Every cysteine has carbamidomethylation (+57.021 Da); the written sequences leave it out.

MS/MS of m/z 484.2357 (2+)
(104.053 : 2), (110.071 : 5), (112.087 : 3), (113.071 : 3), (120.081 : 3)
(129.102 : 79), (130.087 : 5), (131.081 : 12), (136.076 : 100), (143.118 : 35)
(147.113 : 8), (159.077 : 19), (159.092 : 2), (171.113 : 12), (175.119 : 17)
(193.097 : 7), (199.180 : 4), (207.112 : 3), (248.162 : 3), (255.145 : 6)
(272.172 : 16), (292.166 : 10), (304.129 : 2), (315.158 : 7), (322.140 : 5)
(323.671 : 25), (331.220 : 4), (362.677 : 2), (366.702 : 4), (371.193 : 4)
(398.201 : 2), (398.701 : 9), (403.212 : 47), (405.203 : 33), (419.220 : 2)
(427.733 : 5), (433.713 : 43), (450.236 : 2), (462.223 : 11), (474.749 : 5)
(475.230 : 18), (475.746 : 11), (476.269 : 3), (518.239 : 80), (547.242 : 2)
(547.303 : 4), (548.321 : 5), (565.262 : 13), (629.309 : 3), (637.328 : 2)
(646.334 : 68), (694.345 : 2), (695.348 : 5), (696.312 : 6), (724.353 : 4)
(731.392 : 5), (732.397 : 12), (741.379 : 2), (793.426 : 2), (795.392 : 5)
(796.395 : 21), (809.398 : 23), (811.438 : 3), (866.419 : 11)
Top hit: TGYKDMPR [99%]
Modifications: none
Formula: C41H66N12O13S
Monoisotopic mass: 966.4593 Da
Precursor mass error: -2.5 ppm
Backbone bonds with an ion: 7 of 7
Observed mass: 966.457 Da
Termini: one end was not made by the enzyme
Ion assignments:
ion	m/z
imm. M	104.053
imm. R-NH3	112.087
a2	131.081
imm. Y	136.076
b2	159.077
y1	175.119
y2-NH3	255.145
y2	272.172
int(YK)	292.166
b3-H2O	304.129
y5-NH3^2	315.158
b3	322.140
y5^2	323.671
y3	403.212
y6^2	405.203
y7^2	433.713
b4	450.236
parent-H2O^2	475.230
y4	518.239
b5	565.262
y5-NH3	629.309
y5	646.334
y6	809.398
y7	866.419

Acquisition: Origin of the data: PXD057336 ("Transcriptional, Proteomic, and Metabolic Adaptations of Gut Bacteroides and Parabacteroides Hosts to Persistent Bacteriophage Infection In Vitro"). Cleaved with trypsin. Instrument and fragmentation method: Orbitrap Exploris 480, HCD.